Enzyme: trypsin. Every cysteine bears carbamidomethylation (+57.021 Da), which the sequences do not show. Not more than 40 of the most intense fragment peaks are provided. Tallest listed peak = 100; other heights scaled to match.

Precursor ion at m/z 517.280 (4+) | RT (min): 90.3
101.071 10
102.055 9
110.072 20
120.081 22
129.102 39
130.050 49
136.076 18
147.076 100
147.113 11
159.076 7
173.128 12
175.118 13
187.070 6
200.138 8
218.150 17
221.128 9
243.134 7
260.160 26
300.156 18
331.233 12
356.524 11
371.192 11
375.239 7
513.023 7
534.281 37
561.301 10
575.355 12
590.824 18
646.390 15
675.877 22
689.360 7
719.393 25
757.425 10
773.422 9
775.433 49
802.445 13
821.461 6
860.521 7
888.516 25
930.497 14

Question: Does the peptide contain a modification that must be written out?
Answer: Modifications to report: none.

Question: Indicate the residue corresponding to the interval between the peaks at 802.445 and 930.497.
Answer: The spacing of 128.052 matches glutamine (Q), whose residue mass is 128.059.

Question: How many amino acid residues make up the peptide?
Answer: It contains 18 residues.

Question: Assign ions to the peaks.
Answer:
ion	m/z
y1 +R	175.118
y4 +EKE	561.301
y5 +Q	689.360
y6 +L	802.445
y7 +Q	930.497
y8++ +H	534.281
y8+++	356.524
y9++ +L	590.824
y11++ +GL	675.877
y12++ +S	719.393
prec-NH3++++	513.023
int. GEL	300.156
int. LQE	371.192
imm. Q	101.071
imm. E	102.055
imm. H	110.072

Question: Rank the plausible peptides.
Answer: SNKGELSGLLHQLQEKER
Certainty: very strong, 99%
Also possible: none

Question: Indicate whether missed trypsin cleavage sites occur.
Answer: 2 missed: after K3 and K16.